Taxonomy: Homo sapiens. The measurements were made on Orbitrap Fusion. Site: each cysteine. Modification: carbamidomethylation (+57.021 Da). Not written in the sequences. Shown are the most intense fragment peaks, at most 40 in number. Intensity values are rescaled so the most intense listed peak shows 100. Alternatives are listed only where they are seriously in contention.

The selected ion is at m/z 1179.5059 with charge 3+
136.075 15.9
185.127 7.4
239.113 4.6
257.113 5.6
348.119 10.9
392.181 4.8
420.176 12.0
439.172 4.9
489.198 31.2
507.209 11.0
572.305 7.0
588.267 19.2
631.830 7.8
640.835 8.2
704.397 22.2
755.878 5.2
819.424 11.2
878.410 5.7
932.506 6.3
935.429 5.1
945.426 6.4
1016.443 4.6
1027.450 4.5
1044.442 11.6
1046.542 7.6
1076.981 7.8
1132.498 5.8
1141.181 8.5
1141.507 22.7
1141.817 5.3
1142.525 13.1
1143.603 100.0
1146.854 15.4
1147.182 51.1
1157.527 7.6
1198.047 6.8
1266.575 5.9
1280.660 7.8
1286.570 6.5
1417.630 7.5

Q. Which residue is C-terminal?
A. R, that is, arginine.

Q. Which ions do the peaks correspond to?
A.
136.075 Y immonium
185.127 y1
239.113 int TH
257.113 b2
392.181 a3
420.176 b3
439.172 int WDH
489.198 b4-H2O
507.209 b4
572.305 y10++
588.267 b5-H2O
631.830 y11-H2O++
640.835 y11++
704.397 y6
755.878 y13++
819.424 y7
932.506 y8
935.429 y16++
1016.443 a8
1027.450 y18-H3PO4++
1044.442 b8
1046.542 y9
1076.981 y19-H3PO4++
1141.507 y20-H3PO4++
1143.603 y10
1146.854 p-H3PO4+++
1147.182 p-H3PO4+++ isotope
1157.527 b9
1198.047 y21-H3PO4++
1266.575 y22-H3PO4++
1280.660 y11
1286.570 b10

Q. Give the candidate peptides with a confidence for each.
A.
1. (ac)-VDYSVWDHIEVS(ph)DDEDETHPNIDTASLFR(+10), probability 0.98

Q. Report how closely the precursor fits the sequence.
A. The calculated m/z comes out at 1179.5062, for an error of -0.3 ppm.

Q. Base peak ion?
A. The ion at m/z 1143.603 is y10, corresponding to the last 10 residues (PNIDTASLFR), charge 1+.

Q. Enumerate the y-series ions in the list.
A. y1, y6, y7, y8, y9, y10, y11, y13 and y16.

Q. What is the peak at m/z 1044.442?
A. Peak m/z 1044.442 -> b8: the first 8 residues (VDYSVWDH), charge 1+.